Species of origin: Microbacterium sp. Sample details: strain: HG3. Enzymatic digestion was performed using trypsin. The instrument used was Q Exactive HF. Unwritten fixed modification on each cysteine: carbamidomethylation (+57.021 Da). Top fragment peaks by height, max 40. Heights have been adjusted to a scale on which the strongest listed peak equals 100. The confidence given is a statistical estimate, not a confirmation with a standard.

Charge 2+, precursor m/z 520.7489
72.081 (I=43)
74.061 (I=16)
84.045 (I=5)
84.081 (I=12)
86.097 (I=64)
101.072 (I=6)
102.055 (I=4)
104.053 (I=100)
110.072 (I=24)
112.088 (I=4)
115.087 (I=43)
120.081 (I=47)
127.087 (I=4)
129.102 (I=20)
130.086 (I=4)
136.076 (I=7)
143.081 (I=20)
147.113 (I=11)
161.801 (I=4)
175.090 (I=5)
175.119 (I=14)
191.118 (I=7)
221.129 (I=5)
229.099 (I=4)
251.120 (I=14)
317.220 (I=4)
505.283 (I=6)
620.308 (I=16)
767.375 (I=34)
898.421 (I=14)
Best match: AAMFDGMGIK
P(correct): 99%
PTMs: none; Chemical formula: C45H73N11O13S2; Theoretical neutral mass: 1039.4831 Da; Mass error: +0.2 ppm; Cleavages seen: 6 of 9; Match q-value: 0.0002; Measured neutral mass: 1039.483 Da
Fragment ions: immonium K-NH3 84.081 | immonium L/I 86.097 | immonium M 104.053 | a2 115.087 | immonium F 120.081 | y1-H2O 129.102 | y1-NH3 130.086 | b2 143.081 | y1 147.113 | y3 317.220 | y5 505.283 | y6 620.308 | y7 767.375 | y8 898.421